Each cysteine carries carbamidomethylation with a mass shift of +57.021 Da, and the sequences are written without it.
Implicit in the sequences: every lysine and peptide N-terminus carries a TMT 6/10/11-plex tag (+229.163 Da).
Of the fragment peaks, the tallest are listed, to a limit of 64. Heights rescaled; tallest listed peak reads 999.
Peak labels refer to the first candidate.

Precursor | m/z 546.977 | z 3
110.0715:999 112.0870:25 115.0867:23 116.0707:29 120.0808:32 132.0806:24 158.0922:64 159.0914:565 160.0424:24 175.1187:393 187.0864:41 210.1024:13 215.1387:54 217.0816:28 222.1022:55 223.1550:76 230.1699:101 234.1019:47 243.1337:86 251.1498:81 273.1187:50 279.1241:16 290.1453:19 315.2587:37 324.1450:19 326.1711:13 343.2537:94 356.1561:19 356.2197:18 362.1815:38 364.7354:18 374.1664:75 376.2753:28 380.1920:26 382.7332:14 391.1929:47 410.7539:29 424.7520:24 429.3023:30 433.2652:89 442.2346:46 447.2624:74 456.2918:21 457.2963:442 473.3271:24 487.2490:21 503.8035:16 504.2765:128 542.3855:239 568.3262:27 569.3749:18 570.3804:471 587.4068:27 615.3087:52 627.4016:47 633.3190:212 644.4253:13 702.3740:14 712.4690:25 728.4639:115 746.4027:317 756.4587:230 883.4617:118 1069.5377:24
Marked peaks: y1 +R 175.1187 | y2 +D 290.1453 | y3 +T 391.1929 | y4 +I 504.2765 | y5 +E 633.3190 | y6 +L 746.4027 | y7 +H 883.4617 | y7^2+ 442.2346 | y8 +W 1069.5377 | b1 +I 343.2537 | b2 +N 457.2963 | b3 +L 570.3804 | b4 +W 756.4587 | b5^2+ +H 447.2624 | b6^2+ +L 503.8035 | b7^2+ +E 568.3262 | y1-17 158.0922 | y2-17 273.1187 | y3-17 374.1664 | y4-17 487.2490 | y5-18 615.3087 | a1 315.2587 | a2 429.3023 | a3 542.3855 | a4 728.4639 | internal IT 215.1387 | internal TD 217.0816 | internal HL-28 223.1550 | internal LE 243.1337 | internal HL 251.1498 | internal WH 324.1450 | internal LEI 356.2197 | internal HLE-18 362.1815 | internal HLE 380.1920 | immonium H 110.0715 | immonium R-17 112.0870 | immonium W 159.0914 | whole tag 230.1699
Proposed peptide: INLWHLEITDR (confidence 99%)
Chemical formula: C72[13C]4H120N19[15N]O20
Matched intensity: 88%
Cleavages seen: 10 of 10
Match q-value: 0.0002
Observed mass: 1637.909 Da

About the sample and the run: The sample was sourced from Mus musculus. Digestion enzyme: trypsin. Measured on Q Exactive (HCD).